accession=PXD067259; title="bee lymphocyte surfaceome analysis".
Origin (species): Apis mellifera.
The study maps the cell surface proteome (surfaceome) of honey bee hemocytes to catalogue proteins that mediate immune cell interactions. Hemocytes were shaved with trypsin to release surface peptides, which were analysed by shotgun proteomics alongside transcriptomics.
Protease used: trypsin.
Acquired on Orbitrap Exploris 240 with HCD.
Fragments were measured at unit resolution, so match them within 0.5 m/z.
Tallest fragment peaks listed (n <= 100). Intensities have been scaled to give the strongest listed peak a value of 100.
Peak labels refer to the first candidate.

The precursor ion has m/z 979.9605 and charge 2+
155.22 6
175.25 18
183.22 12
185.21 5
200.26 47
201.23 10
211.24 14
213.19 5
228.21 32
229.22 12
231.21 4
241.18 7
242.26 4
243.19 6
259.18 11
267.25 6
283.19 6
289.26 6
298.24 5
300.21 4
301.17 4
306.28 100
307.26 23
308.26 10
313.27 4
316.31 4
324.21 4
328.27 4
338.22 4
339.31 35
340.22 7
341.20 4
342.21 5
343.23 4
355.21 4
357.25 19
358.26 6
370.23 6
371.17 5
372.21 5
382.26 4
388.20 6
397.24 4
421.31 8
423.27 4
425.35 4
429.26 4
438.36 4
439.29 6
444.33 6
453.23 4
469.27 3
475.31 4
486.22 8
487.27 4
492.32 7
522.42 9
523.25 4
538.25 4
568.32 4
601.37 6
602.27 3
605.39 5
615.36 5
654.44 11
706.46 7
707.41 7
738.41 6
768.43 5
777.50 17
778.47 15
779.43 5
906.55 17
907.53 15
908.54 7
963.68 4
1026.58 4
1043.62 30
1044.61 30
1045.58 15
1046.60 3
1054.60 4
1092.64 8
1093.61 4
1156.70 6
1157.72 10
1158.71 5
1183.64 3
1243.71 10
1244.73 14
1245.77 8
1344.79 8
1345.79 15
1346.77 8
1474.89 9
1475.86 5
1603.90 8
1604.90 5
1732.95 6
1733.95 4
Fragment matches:
y1 +R 175.25
y2 +M 306.28
y3 +D 421.31
y4 +A 492.32
y5 +L 605.39
y6 +T 706.46
y7 +A 777.50
y8 +E 906.55
y9 +H 1043.62
y9^2 522.42
y10 +I 1156.70
y11 +S 1243.71
y12 +T 1344.79
b2 +NL 228.21
b3 +E 357.25
b4 +E 486.22
b5 +E 615.36
y2-NH3 289.26
y4-NH3 475.31
y9-NH3 1026.58
b2-NH3 211.24
b3-H2O 339.31
b4-NH3 469.27
a2 200.26
b3 iso1 358.26
Putative peptide: NLEEETSIHEATLADMR
Certainty: 99%
Modified residues: none | Elemental formula: C80H131N23O32S | Monoisotopic mass: 1957.9051 Da | Bond coverage: 15 of 16 | Protein: Myosin heavy chain, non-muscle isoform X1 (412092, A0A7M7GY82) | Taxon: Apis mellifera | Measured neutral mass: 1957.906 Da | Stretches of unproven order: N1-L2